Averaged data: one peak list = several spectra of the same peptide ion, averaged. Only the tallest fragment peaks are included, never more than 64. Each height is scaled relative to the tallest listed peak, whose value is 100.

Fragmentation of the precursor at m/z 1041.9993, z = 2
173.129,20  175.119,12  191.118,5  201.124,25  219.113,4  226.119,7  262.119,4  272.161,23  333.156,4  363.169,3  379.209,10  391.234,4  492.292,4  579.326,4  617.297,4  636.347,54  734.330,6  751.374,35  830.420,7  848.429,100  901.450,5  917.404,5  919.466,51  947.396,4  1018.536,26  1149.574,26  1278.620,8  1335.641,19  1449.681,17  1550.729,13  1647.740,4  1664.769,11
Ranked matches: {"TVAFNTNGEMVAPN(+0.98)GSIGFR": 0.99}
Chemical formula: C90H139N25O30S | Share of listed intensity explained: 96% | Bonds covered: 17 of 19 | Organism: Escherichia coli | Order not fixed by the main ion series: T1-V2, G18-F19
Fragment matches: a2 173.129, y1 175.119, internal-AF-CO 191.118, b2 201.124, internal-AF 219.113, internal-FN 262.119, b3 272.161, internal-AFN 333.156, internal-FNT 363.169, y3 379.209, y4 492.292, y5 579.326, b6-NH3 617.297, y6 636.347, y7 751.374, y8-H2O 830.420, y8 848.429, y9-H2O 901.450, b9-NH3 917.404, y9 919.466, y10 1018.536, y11 1149.574, y12 1278.620, y13 1335.641, y14 1449.681, y15 1550.729, y16-NH3 1647.740, y16 1664.769

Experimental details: The sample material stems from Escherichia coli. Peptides were fragmented with HCD.